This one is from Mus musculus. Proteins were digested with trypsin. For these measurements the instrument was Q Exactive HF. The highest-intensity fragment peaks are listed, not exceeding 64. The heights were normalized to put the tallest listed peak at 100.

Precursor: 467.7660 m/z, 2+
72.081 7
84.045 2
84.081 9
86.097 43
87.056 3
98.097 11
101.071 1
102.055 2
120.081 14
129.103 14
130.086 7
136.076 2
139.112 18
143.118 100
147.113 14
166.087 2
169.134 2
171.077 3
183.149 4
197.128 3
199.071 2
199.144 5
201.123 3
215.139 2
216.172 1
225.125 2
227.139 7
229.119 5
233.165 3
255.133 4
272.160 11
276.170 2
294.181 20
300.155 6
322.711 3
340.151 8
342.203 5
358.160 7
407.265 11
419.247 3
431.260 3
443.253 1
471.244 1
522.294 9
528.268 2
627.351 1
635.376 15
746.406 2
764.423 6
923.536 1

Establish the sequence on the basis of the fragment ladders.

The 2+ precursor ion, m/z 467.7660, has neutral mass 933.517 Da.

y-ion ladder, read starting at the C-terminus, from H2O plus a proton (19.018):
y1 147.113: +128.095 = K
y2 294.181: +147.068 = F
y3 407.265: +113.084 = L/I
y4 522.294: +115.029 = D
y5 635.376: +113.082 = L/I
y6 764.423: +129.047 = E
Whole peptide (MH+) minus the last y ion: 170.10 = L/I with the terminal +57.02

Reading the b ions from the N-terminus, with a proton (1.007) as the start:
b2 300.155: +299.148 = a gap, perhaps L/I + W
b4 528.268: +228.113 = a gap, perhaps D + L/I, or E + V, or M + P
From the final b ion to the full peptide (MH+, water subtracted): 388.25 = an unresolved gap

The matched sequence, (cam)-LEIDLFK, has a theoretical mass of 933.517 Da. The steps do not tell L from I, so the letters chosen there are not shown by the ladders.

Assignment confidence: 0.90
Marked peaks: imm E-18 = 84.045 | imm K-17 = 84.081 | imm L/I = 86.097 | imm E = 102.055 | imm F = 120.081 | y1-18 = 129.103 | y1-17 = 130.086 | a1 = 143.118 | y1 = 147.113 | int ID-28 = 201.123 | int ID = 229.119 | a2 = 272.160 | y2-18 = 276.170 | y2 = 294.181 | b2 = 300.155 | int EID-18 = 340.151 | int IDL = 342.203 | int EID = 358.160 | y3 = 407.265 | int EIDL = 471.244 | y4 = 522.294 | b4 = 528.268 | y5 = 635.376 | y6-18 = 746.406 | y6 = 764.423